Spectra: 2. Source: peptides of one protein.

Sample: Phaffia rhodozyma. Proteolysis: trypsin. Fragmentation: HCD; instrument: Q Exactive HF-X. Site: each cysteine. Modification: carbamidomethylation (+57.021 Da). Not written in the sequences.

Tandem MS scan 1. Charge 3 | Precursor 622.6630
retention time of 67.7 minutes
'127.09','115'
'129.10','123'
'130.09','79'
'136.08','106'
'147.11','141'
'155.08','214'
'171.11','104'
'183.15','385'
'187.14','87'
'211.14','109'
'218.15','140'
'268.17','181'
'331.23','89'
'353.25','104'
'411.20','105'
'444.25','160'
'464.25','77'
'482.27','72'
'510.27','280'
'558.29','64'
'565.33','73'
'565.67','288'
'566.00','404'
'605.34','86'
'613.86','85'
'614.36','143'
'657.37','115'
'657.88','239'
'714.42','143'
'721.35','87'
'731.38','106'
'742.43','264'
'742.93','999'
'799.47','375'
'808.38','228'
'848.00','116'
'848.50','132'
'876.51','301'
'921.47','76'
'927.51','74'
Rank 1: LGPAHSPALTLSYNPAEK, 99%
Annotated peaks: 147.11: y1; 444.25: y4; 558.29: y5; 721.35: y6; 808.38: y7; 921.47: y8; 171.11: b2; 268.17: b3; 731.38: b8; 129.10: y1-18; 130.09: y1-17; 927.51: b10-18; 464.25: b10-18^2+; 136.08: Imm-Y

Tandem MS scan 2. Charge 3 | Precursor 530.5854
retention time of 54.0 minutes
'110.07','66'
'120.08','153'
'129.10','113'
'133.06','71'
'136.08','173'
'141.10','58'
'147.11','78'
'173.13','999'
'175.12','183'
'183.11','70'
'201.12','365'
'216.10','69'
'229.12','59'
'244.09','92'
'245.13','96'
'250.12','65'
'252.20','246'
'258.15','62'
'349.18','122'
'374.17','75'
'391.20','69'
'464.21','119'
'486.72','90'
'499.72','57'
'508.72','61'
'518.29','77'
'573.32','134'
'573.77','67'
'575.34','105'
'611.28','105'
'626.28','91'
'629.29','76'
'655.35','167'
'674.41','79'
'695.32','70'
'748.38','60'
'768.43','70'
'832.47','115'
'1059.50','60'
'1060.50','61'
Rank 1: SLDQSCMIHETIR, 99%
Annotated peaks: 175.12: y1; 518.29: y4; 655.35: y5; 768.43: y6; 1059.50: y8; 573.77: y9^2+; 695.32: y11^2+; 201.12: b2; 629.29: y10-17^2+; 183.11: b2-18; 173.13: a2; 216.10: internal QS; 229.12: internal LD; 244.09: internal DQ; 110.07: Imm-H; 1060.50: y8 M+1

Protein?
Coatomer subunit alpha (A0A0F7SNQ0).

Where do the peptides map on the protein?
LGPAHSPALTLSYNPAEK (366-383), SLDQSCMIHETIR (523-535).

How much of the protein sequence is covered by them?
They cover 31 of 1216 residues (3%).